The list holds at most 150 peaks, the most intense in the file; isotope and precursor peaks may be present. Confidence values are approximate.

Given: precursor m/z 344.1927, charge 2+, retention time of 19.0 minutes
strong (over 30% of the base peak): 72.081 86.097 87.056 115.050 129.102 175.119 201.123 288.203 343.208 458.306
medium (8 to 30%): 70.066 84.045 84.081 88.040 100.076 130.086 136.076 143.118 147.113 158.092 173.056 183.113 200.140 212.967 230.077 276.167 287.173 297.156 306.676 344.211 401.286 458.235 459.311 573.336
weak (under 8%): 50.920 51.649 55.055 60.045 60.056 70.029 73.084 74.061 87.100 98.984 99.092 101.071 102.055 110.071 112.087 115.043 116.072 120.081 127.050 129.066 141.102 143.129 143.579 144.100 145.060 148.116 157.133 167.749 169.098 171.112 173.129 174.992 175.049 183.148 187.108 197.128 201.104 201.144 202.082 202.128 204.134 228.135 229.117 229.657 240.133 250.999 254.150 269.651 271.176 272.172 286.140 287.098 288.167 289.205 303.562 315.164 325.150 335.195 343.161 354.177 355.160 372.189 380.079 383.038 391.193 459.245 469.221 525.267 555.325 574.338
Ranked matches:
* GGDGIIR	highly likely
Modifications: none
Chemical formula: C28H50N10O10
Backbone bonds with an ion: 5 of 6
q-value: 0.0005
Taxon: Bos taurus
Measured neutral mass: 686.371 Da
Order not shown by the fragments: none
Annotation: imm. L/I at 86.097; a2 at 87.056; imm. L/I iso1 at 87.100; imm. D at 88.040; imm. R-NH3 at 112.087; b2 at 115.050; internal-GI-CO at 143.118; internal-GD-CO at 145.060; y1-NH3 at 158.092; internal-GI at 171.112; internal-GD at 173.056; y1 at 175.119; a3 at 202.082; y4++ at 229.657; b3 at 230.077; y2-NH3 at 271.176; internal-DGI at 286.140; b4 at 287.098; y5++ at 287.173; y2 at 288.203; y2 iso1 at 289.205; y6-H2O++ at 306.676; internal-GDGI at 343.161; y3 at 401.286; y4 at 458.306; y4 iso1 at 459.311; y5-H2O at 555.325; y5 at 573.336; y5 iso1 at 574.338

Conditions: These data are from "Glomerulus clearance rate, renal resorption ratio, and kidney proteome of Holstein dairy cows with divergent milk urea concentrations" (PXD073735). The sample material stems from Bos taurus. Peptides were produced with trypsin as the protease. Which instrument? Q Exactive HF.